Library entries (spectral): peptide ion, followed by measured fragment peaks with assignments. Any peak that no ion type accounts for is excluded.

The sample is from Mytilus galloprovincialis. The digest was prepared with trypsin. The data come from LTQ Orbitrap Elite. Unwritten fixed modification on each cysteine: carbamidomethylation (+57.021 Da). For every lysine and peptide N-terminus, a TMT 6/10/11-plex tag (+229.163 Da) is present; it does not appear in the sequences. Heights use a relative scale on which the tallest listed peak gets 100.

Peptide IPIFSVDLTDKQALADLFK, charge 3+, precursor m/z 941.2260
120.081 8 immonium F
230.170 100 whole tag
315.259 52 a1
343.254 43 b1
358.213 4 int. PIF
376.275 13 y1
440.307 4 b2
523.342 6 y2
553.389 5 b3
636.428 14 y3
700.460 4 b4
751.455 8 y4
787.487 4 b5
822.487 12 y5
935.574 9 y6
1006.610 12 y7
1134.667 5 y8
1330.745 3 b10
Reliability: 0.99